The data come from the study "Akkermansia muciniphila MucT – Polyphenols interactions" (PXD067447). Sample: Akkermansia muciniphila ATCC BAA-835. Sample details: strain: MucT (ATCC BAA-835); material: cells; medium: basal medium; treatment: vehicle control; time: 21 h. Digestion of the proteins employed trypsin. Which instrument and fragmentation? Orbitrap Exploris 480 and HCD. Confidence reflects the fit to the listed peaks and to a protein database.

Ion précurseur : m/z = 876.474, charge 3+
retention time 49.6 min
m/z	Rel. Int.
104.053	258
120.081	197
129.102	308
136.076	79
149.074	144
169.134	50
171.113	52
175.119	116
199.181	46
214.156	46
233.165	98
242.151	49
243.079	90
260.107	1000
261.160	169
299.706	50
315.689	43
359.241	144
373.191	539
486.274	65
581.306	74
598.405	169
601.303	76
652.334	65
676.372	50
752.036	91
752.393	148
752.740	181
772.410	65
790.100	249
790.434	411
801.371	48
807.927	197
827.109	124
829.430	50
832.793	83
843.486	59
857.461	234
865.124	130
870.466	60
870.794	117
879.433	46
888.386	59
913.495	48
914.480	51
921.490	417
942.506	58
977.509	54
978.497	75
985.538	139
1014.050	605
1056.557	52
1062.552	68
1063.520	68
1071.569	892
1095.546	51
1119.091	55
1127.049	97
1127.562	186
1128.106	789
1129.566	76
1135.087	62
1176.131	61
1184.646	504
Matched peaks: 260.107 b2, 1071.569 y19^2+, 1128.106 y20^2+, 1014.050 y18^2+, 373.191 b3, 1184.646 y21^2+, 921.490 y16^2+, 790.434 y21^3+ iso1, 104.053 M immonium, 790.100 y21^3+, 857.461 y15^2+, 807.927 y14^2+, 359.241 y3, 985.538 y17^2+, 870.794 precursor-NH3^3+, 175.119 y1, 243.079 b2-NH3, 601.303 b5, 1062.552 y19-H2O^2+, 772.410 y13^2+, 486.274 b4, 1135.087 b20^2+, 1176.131 y21-NH3^2+, 870.466 precursor-H2O^3+, 1119.091 y20-H2O^2+, 171.113 int VA, 914.480 b8, 242.151 int QI, 214.156 int QI-CO, 315.689 y5^2+
Proposed peptide: MQIIDGKQVASQVLEEVERDIAR
Reliability: probable, 90%
Modifications: none
Elemental formula: C111H191N33O38S
Monoisotopic mass: 2626.3748 Da
Protein match: Bifunctional protein FolD (folD, B2UM17)